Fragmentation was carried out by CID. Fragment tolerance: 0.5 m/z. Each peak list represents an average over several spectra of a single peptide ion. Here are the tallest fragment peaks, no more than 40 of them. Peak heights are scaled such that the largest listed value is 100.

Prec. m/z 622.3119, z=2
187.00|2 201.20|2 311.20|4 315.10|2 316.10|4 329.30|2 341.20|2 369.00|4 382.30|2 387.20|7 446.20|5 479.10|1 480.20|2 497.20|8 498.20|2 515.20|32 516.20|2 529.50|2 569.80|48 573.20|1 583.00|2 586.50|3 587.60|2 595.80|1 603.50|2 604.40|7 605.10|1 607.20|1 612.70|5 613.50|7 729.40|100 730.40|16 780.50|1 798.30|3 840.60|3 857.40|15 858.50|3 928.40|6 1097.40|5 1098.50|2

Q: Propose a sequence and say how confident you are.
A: ADEAQPSVEAVK
Probability: 99%

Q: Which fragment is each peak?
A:
  446.20 y4
  729.40 y7
  857.40 y8
  928.40 y9
  529.50 y10++
  187.00 b2
  316.10 b3
  387.20 b4
  515.20 b5
  798.30 b8
  1097.40 b11
  369.00 b4-H2O
  497.20 b5-H2O
  613.50 p-H2O++
  516.20 b5 isotope
  730.40 y7 isotope
  858.50 y8 isotope
  1098.50 b11 isotope

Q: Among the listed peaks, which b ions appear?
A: b2, b3, b4, b5, b8 and b11.

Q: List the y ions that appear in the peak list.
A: y4, y7, y8, y9 and y10.

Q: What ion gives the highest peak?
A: Assignment for m/z 729.40: y7, i.e. the last 7 residues (PSVEAVK), charge 1+.

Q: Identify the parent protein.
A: Stress response protein ish1 (ish1, Q9Y7X6), residues 228 to 239.